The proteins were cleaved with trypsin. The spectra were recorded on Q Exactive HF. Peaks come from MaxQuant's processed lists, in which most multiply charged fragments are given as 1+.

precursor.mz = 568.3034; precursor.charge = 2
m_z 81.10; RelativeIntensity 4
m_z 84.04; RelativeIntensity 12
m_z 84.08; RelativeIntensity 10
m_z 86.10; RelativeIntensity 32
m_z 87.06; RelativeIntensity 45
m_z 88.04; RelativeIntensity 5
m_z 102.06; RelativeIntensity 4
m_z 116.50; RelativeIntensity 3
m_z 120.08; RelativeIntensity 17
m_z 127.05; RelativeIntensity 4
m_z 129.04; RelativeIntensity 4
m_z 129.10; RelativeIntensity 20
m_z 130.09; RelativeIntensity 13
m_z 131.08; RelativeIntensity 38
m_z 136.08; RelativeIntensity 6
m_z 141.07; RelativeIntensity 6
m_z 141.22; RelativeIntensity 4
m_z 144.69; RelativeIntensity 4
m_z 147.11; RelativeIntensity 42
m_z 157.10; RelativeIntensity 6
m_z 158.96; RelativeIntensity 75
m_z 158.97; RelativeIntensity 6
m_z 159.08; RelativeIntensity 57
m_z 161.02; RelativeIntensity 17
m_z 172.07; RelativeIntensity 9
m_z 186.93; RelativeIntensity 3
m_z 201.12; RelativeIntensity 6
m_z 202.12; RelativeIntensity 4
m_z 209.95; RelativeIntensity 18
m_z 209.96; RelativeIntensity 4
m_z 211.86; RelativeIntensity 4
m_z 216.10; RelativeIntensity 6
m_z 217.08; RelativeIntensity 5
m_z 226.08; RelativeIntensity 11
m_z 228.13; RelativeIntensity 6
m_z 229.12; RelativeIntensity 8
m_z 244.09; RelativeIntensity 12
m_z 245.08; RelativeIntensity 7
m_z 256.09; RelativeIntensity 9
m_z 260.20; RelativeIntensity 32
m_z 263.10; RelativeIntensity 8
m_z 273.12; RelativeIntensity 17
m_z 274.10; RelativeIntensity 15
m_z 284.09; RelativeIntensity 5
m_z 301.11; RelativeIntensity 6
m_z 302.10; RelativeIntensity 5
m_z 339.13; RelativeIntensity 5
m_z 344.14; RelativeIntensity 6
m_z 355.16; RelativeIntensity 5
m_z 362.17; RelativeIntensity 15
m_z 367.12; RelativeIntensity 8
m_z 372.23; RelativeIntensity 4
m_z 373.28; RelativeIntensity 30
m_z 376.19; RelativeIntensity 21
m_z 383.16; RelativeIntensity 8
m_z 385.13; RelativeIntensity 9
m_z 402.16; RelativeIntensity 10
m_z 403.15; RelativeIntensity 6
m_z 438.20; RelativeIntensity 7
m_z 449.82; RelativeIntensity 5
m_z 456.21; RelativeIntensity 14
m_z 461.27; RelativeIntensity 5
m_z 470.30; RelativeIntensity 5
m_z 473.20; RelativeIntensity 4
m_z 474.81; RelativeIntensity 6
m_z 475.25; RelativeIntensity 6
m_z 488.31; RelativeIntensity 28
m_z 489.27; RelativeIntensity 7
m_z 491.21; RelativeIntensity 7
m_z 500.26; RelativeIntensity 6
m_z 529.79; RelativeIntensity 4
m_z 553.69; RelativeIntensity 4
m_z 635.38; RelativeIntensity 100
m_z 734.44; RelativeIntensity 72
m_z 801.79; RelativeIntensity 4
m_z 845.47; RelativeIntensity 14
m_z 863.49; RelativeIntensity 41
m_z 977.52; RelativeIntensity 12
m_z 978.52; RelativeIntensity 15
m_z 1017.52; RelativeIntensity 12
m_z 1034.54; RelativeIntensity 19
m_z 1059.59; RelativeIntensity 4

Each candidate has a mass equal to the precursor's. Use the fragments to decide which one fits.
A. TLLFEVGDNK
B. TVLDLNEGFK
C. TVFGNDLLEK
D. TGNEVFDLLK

Selected: D, TGNEVFDLLK. b and y ions matched in the spectrum: 3 for A, 3 for B, 3 for C and 12 for D.

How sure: 0.99
Peak assignments:
- 84.04: Imm-E-H2O
- 84.08: Imm-K-NH3
- 86.10: Imm-L/I
- 87.06: Imm-N
- 88.04: Imm-D
- 102.06: Imm-E
- 120.08: Imm-F
- 129.10: y1-H2O
- 130.09: y1-NH3
- 131.08: a2
- 141.07: b2-H2O
- 147.11: y1
- 159.08: b2
- 172.07: internal GN
- 201.12: internal EV-CO
- 216.10: internal NE-CO
- 226.08: internal NE-H2O
- 229.12: internal EV
- 244.09: internal NE
- 256.09: b3-NH3
- 260.20: y2
- 263.10: internal FD
- 273.12: b3
- 301.11: internal GNE
- 362.17: internal VFD
- 373.28: y3
- 376.19: internal EVF
- 385.13: b4-NH3
- 402.16: b4
- 470.30: y4-H2O
- 475.25: internal VFDL
- 488.31: y4
- 489.27: y8^2+
- 491.21: internal EVFD
- 635.38: y5
- 734.44: y6
- 845.47: y7-H2O
- 863.49: y7
- 977.52: y8
- 1017.52: y9-NH3